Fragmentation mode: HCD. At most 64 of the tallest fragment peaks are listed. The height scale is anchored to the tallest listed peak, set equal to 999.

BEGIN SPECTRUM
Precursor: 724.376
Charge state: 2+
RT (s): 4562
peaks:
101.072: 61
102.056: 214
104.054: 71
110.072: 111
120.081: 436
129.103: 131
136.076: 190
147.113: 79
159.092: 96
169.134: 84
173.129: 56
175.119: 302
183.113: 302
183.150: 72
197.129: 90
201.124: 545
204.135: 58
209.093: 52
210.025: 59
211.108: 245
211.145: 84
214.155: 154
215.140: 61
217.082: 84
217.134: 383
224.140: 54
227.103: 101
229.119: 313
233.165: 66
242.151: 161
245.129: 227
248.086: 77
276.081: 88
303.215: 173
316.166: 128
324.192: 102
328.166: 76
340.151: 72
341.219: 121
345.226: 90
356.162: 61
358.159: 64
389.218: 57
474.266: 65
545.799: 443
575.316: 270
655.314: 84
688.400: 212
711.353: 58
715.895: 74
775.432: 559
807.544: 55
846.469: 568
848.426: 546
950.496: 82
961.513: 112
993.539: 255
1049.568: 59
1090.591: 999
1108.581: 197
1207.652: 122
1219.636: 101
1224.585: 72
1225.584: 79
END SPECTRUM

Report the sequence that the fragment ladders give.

Given a precursor m/z of 724.376 and a charge of 2+, the neutral mass equals 1446.737 Da.

The y series is read from the C-terminus and starts from water plus a proton (19.018):
y1 175.119: +156.101 = R
y3 345.226: +170.107 = a gap consistent with A + V, or G + L/I
y4 474.266: +129.040 = E
y5 575.316: +101.050 = T
y6 688.400: +113.084 = L/I
y7 775.432: +87.032 = S
y8 846.469: +71.037 = A
y9 993.539: +147.070 = F
y10 1090.591: +97.052 = P
y11 1219.636: +129.045 = E
Gap from the last y ion to MH+: 228.11 = a gap consistent with D + L/I, or E + V, or M + P

The b series goes from the N-terminus, and its starting value is a proton (1.007):
b2 229.119: +228.112 = a gap consistent with D + L/I, or E + V, or M + P
b3 358.159: +129.040 = E

These singly charged ions give only part of the sequence: <gap 228.112>EPFASLTE<gap 170.107>R. Each L may be isoleucine.

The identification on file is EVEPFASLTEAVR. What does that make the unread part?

EV weighs 228.111, for the gap of 228.112.
AV weighs 170.106, for the gap of 170.107.
Whole peptide: calculated 1446.735 Da, measured 1446.737.

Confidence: high
Peak labels:
- 1090.591: y_10
- 846.469: y_8
- 775.432: y_7
- 201.124: a_2
- 545.799: y_10(2+)
- 120.081: imm F
- 217.134: int PF-CO
- 229.119: b_2
- 175.119: y_1
- 575.316: y_5
- 993.539: y_9
- 211.108: b_2-H2O
- 245.129: int PF
- 102.056: a_1
- 688.400: y_6
- 316.166: int PFA
- 227.103: int EP
- 1219.636: y_11
- 345.226: y_3
- 197.129: int LT-H2O
- 655.314: b_6-H2O
- 340.151: b_3-H2O
- 474.266: y_4
- 358.159: b_3
- 215.140: int LT
- 209.093: int EP-H2O